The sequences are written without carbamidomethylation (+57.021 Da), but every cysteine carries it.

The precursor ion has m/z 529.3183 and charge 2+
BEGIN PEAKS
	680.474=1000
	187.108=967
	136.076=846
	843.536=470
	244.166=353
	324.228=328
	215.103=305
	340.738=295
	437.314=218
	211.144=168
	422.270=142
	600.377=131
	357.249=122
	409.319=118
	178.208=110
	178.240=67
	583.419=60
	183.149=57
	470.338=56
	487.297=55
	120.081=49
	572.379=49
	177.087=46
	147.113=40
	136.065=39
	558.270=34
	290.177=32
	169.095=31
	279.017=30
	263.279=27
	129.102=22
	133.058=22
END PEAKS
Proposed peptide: DVYPLLLPK
Confidence: 0.99
Modified residues: none | Chemical formula: C52H84N10O13 | Theoretical neutral mass: 1056.6219 Da | Precursor mass error: +0.1 ppm | Explained intensity: 87% | Source protein: glutathione transferase (LOC113497263, A0A7E5VWQ0) | Protein positions: 125-133 | Organism: Trichoplusia ni | Measured neutral mass: 1056.622 Da | Residues the ladder does not order: D1-V2
Annotated peaks:
mz,ion
129.10,y1-18
136.08,imm(Y)
147.11,y1
183.15,internal PL-28
187.11,a2
211.14,internal PL
215.10,b2
244.17,y2
324.23,internal PLL
340.74,y6^2+
357.25,y3
422.27,y7^2+
437.31,internal PLLL
470.34,y4
583.42,y5
680.47,y6
843.54,y7

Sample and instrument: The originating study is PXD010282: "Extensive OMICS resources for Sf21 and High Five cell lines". Species in the dataset: Spodoptera frugiperda and Trichoplusia ni. Sample details: strain: High Five; material: cells; extract: tryptic peptides, high pH reversed-phase prefractionated; method: MaxQuant Andromeda peak list, HCD FTMS. The proteins had been digested by trypsin. Where isotope peaks gave a fragment's charge, it was converted to its singly charged m/z.